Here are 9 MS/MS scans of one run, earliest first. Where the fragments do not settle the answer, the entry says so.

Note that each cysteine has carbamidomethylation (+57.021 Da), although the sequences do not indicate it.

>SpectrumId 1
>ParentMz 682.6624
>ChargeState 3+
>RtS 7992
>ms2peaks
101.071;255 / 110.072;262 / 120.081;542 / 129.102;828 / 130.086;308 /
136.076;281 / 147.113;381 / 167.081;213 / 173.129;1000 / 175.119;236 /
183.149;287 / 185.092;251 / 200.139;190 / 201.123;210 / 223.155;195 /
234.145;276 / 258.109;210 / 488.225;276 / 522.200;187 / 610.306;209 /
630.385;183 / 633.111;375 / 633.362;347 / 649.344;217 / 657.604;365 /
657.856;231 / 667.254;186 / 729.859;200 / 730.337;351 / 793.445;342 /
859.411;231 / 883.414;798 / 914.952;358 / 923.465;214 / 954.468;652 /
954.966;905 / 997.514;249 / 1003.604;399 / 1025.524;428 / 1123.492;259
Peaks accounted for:
* 147.11 = y(1)
* 630.39 = y(6)
* 793.45 = y(7)
* 667.25 = b(6)
* 522.20 = b(9)^2
* 129.10 = y(1)-18
* 130.09 = y(1)-17
* 101.07 = Q immonium
* 136.08 = Y immonium
Proposed peptides:
1. RSS(+79.97)QGATQM(+15.99)PLYSSPIVK: 0.45
2. RS(+79.97)SQGATQM(+15.99)PLYSSPIVK: 0.40
3. RSSQGAT(+79.97)QM(+15.99)PLYSSPIVK: 0.10
Protein: Hormone-sensitive lipase (LIPE, Q05469)
Residues: 949-966
Taxon: Homo sapiens

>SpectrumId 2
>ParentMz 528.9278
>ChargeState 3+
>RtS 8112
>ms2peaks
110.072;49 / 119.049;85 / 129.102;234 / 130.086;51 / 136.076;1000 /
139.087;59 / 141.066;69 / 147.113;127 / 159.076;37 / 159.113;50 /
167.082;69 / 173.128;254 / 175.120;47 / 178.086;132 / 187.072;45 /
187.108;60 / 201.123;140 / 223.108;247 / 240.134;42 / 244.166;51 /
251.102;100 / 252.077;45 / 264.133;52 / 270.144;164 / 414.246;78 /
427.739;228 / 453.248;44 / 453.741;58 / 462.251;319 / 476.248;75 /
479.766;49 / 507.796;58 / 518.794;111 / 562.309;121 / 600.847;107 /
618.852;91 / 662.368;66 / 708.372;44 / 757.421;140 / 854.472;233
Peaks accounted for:
* 147.11 = y(1)
* 757.42 = y(6)
* 854.47 = y(7)
* 427.74 = y(7)^2
* 251.10 = b(2)
* 129.10 = y(1)-18
* 130.09 = y(1)-17
* 462.25 = y(8)-98^2
* 518.79 = y(9)-98^2
* 562.31 = y(10)-98^2
* 618.85 = y(11)-98^2
* 662.37 = y(12)-98^2
* 223.11 = a(2)
* 173.13 = SI-28 internal
* 201.12 = SI internal
* 708.37 = PPEQQK internal
* 136.08 = Y immonium
Proposed peptides:
1. YSISLS(+79.97)PPEQQKK: 0.99
PTMs: phosphorylation on S6
Chemical formula: C67H110N17O25P
Precursor mass error: +1.2 ppm
Backbone bonds with an ion: 4 of 12
Protein: Arf-GAP with coiled-coil, ANK repeat and PH domain-containing protein 2 (ACAP2, Q15057)
Residues: 516-528
Taxon: Homo sapiens

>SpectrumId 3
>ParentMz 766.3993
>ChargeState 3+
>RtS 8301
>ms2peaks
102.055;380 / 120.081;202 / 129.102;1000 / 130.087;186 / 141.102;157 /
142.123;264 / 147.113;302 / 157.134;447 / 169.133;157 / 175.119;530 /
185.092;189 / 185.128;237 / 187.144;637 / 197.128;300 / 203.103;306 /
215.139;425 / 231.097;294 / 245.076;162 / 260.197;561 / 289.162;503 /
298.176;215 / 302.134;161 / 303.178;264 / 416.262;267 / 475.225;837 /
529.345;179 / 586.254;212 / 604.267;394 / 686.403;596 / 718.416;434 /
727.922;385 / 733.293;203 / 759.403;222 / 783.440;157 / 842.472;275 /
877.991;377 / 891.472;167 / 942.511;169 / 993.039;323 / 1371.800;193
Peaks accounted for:
* 147.11 = y(1)
* 260.20 = y(2)
* 718.42 = y(6)
* 1371.80 = y(12)
* 686.40 = y(12)^2
* 891.47 = y(15)^2
* 215.14 = b(2)
* 129.10 = y(1)-18
* 130.09 = y(1)-17
* 727.92 = y(13)-98^2
* 842.47 = y(15)-98^2
* 877.99 = y(16)-98^2
* 942.51 = y(17)-98^2
* 993.04 = y(18)-98^2
* 197.13 = b(2)-18
* 298.18 = b(3)-18
* 187.14 = a(2)
* 185.09 = TT-18 internal
* 203.10 = TT internal
* 231.10 = TE internal
* 302.13 = TEA internal
* 102.06 = E immonium
* 120.08 = F immonium
Proposed peptides:
1. LTTEATQT(+79.97)PVSNKKPVFDLK: 0.90
PTMs: phosphorylation on T8
Chemical formula: C99H166N25O35P
Precursor mass error: +2.0 ppm
Backbone bonds with an ion: 6 of 19
Protein: Nucleolar and spindle-associated protein 1 (NUSAP1, Q9BXS6)
Residues: 342-361
Taxon: Homo sapiens

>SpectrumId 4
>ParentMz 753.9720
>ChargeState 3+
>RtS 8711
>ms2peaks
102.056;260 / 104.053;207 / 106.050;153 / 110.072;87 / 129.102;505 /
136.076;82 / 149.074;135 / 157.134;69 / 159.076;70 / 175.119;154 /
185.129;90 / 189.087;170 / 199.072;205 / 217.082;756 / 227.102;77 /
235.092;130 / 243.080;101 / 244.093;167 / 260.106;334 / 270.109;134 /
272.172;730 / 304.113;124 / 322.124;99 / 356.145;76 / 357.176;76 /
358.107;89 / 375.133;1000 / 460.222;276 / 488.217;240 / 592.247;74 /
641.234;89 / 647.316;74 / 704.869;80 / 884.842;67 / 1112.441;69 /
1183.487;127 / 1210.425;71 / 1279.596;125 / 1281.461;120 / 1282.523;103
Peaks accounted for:
* 106.05 = y(1)
* 235.09 = y(2)
* 322.12 = y(3)
* 260.11 = b(2)
* 375.13 = b(3)
* 488.22 = b(4)
* 884.84 = b(15)^2
* 217.08 = y(2)-18
* 304.11 = y(3)-18
* 243.08 = b(2)-17
* 358.11 = b(3)-17
* 460.22 = a(4)
* 159.08 = AS internal
* 227.10 = PE internal
* 244.09 = QD internal
* 356.15 = PEE internal
* 357.18 = QDI internal
* 102.06 = E immonium
* 104.05 = M immonium
Proposed peptides:
1. MQDIPEETES(+79.97)RDGEAVASES: 0.55
2. MQDIPEET(+79.97)ESRDGEAVASES: 0.30
Protein: Rho guanine nucleotide exchange factor 2 (ARHGEF2, Q92974)
Residues: 967-986
Taxon: Homo sapiens

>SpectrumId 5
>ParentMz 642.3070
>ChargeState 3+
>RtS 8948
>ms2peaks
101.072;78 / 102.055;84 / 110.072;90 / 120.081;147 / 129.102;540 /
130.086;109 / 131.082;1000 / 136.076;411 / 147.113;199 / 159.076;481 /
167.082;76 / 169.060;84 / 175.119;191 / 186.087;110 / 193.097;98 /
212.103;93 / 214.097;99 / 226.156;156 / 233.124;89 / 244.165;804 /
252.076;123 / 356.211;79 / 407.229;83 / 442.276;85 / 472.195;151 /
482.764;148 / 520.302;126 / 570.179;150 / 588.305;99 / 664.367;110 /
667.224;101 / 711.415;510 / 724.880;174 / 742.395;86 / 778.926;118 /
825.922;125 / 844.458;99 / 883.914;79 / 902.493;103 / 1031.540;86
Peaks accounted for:
* 147.11 = y(1)
* 244.17 = y(2)
* 407.23 = y(3)
* 902.49 = y(8)
* 1031.54 = y(9)
* 664.37 = y(12)^2
* 883.91 = y(16)^2
* 159.08 = b(2)
* 129.10 = y(1)-18
* 130.09 = y(1)-17
* 226.16 = y(2)-18
* 742.40 = y(14)-98^2
* 131.08 = a(2)
* 186.09 = GQ internal
* 101.07 = Q immonium
* 102.06 = E immonium
* 136.08 = Y immonium
Proposed peptides:
1. SAGQSS(+79.97)PAKEGPLDLYPK: 0.60
2. SAGQS(+79.97)SPAKEGPLDLYPK: 0.25
Protein: Peroxisome proliferator-activated receptor gamma coactivator-related protein 1 (PPRC1, Q5VV67)
Residues: 543-560
Taxon: Homo sapiens

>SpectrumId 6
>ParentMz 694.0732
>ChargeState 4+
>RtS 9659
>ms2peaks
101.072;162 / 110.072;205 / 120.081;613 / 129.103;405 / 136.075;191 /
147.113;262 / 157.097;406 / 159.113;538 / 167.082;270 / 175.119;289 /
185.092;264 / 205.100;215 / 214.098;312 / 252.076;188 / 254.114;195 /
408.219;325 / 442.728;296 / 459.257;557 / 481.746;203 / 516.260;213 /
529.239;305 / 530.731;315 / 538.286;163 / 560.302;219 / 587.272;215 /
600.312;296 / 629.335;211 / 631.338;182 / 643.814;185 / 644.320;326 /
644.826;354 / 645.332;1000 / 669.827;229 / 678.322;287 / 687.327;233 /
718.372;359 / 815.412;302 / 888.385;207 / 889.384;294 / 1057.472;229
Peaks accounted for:
* 147.11 = y(1)
* 459.26 = y(4)
* 560.30 = y(5)
* 631.34 = y(6)
* 718.37 = y(7)
* 815.41 = y(8)
* 408.22 = y(8)^2
* 530.73 = b(9)^2
* 587.27 = b(10)^2
* 643.81 = b(11)^2
* 687.33 = b(12)^2
* 129.10 = y(1)-18
* 442.73 = y(9)-98^2
* 516.26 = y(10)-98^2
* 600.31 = b(6)-98
* 481.75 = b(9)-98^2
* 538.29 = b(10)-98^2
* 678.32 = b(12)-18^2
* 159.11 = a(2)
* 157.10 = SP-28 internal
* 167.08 = SP-18 internal
* 185.09 = SP internal
* 101.07 = Q immonium
* 110.07 = H immonium
* 120.08 = F immonium
Proposed peptides:
1. SVSTRS(+79.97)PHQLLSPSSFS(+79.97)PSATPSQK: 0.35
2. S(+79.97)VSTRSPHQLLSPSSFS(+79.97)PSATPSQK: 0.25
3. SVS(+79.97)TRSPHQLLSPSSFS(+79.97)PSATPSQK: 0.15
4. SVST(+79.97)RSPHQLLSPSSFS(+79.97)PSATPSQK: 0.05
Protein: DNA polymerase alpha subunit B (POLA2, Q14181)
Residues: 136-160
Taxon: Homo sapiens

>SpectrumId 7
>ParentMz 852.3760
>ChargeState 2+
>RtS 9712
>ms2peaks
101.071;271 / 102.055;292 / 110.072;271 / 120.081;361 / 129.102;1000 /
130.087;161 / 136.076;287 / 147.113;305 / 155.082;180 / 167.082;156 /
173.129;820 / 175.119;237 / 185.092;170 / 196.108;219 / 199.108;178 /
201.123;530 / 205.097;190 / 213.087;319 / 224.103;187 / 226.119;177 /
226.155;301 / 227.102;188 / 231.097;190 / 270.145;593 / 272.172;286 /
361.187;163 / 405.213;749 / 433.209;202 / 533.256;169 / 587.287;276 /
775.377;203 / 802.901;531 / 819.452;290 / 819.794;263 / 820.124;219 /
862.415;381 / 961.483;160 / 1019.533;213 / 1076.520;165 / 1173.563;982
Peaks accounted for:
* 147.11 = y(1)
* 533.26 = y(4)
* 775.38 = y(6)
* 862.42 = y(7)
* 961.48 = y(8)
* 1076.52 = y(9)
* 1173.56 = y(10)
* 587.29 = y(10)^2
* 201.12 = b(2)
* 129.10 = y(1)-18
* 130.09 = y(1)-17
* 270.15 = b(3)-98
* 433.21 = b(4)-98
* 173.13 = a(2)
* 185.09 = PD-28 internal
* 213.09 = PD internal
* 101.07 = Q immonium
* 102.06 = E immonium
* 136.08 = Y immonium
Proposed peptides:
1. TVS(+79.97)YPDVSLEEQEK: 0.98
PTMs: phosphorylation on S3
Chemical formula: C70H111N16O31P
Precursor mass error: +2.1 ppm
Backbone bonds with an ion: 8 of 13
Protein: Ski-like protein (SKIL, P12757)
Residues: 450-463
Taxon: Homo sapiens

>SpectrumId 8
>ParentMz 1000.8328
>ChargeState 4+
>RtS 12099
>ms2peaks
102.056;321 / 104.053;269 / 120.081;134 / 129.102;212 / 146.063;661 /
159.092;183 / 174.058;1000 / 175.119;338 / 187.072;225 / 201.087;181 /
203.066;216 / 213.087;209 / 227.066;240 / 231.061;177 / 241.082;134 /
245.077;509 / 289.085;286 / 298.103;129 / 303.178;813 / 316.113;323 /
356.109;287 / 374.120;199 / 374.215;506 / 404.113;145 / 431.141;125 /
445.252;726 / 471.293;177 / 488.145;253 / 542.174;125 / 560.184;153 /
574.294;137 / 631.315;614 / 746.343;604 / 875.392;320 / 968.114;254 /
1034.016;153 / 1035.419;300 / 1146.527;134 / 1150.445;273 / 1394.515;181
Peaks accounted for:
* 175.12 = y(1)
* 303.18 = y(3)
* 374.22 = y(4)
* 445.25 = y(5)
* 574.29 = y(6)
* 631.32 = y(7)
* 746.34 = y(8)
* 875.39 = y(9)
* 1035.42 = y(10)
* 1150.45 = y(11)
* 1394.52 = y(13)
* 174.06 = b(1)
* 289.09 = b(2)
* 404.11 = b(3)
* 146.06 = a(1)
* 187.07 = DA internal
* 201.09 = AE internal
* 203.07 = DD-28 internal
* 213.09 = DP internal
* 227.07 = ED-18 internal
* 231.06 = DD internal
* 245.08 = ED internal
* 298.10 = EDA-18 internal
* 316.11 = EDA internal
* 356.11 = EED-18 internal
* 374.12 = EED internal
* 431.14 = DAED internal
* 488.15 = DPDC internal
* 102.06 = E immonium
* 104.05 = M immonium
* 159.09 = W immonium
Proposed peptides:
1. (+42.01)-MDDPDCDS(+79.97)TWEEDEEDAEDAEDEDCEDGEAAGAR: 0.60
2. (+42.01)-MDDPDCDST(+79.97)WEEDEEDAEDAEDEDCEDGEAAGAR: 0.30
Protein: Opioid growth factor receptor (OGFR, Q9NZT2)
Residues: 1-34
Taxon: Homo sapiens

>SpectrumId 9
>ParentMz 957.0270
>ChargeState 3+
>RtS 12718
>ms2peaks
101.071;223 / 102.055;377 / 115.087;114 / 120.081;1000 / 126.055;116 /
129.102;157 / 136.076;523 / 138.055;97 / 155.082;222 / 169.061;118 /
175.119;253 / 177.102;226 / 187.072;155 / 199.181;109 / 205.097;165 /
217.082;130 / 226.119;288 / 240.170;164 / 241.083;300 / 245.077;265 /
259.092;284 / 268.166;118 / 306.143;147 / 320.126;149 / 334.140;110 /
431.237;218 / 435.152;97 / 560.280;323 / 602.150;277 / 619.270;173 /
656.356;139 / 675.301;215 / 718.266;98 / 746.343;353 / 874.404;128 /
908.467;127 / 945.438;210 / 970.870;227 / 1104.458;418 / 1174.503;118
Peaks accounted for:
* 175.12 = y(1)
* 431.24 = y(4)
* 560.28 = y(5)
* 675.30 = y(6)
* 746.34 = y(7)
* 874.40 = y(8)
* 945.44 = y(9)
* 1174.50 = y(12)
* 602.15 = b(5)
* 155.08 = PG internal
* 177.10 = GF-28 internal
* 187.07 = DA internal
* 205.10 = GF internal
* 217.08 = DE-28 internal
* 245.08 = DE internal
* 268.17 = PGI internal
* 320.13 = GFD internal
* 435.15 = GFDD internal
* 101.07 = Q immonium
* 102.06 = E immonium
* 120.08 = F immonium
* 136.08 = Y immonium
Proposed peptides:
1. S(+79.97)GFDDPGIFYSDS(+79.97)FGGDAQADEGQAR: 0.50
2. S(+79.97)GFDDPGIFYS(+79.97)DSFGGDAQADEGQAR: 0.30
3. S(+79.97)GFDDPGIFY(+79.97)SDSFGGDAQADEGQAR: 0.10
Protein: DNA replication licensing factor MCM5 (MCM5, P33992)
Residues: 2-27
Taxon: Homo sapiens

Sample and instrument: Species of origin: Homo sapiens. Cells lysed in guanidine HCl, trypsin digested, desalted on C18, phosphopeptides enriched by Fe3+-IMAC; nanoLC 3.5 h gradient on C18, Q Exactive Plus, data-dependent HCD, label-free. The proteins underwent trypsin digestion. Fragment spectra were generated by HCD and measured on Q Exactive Plus.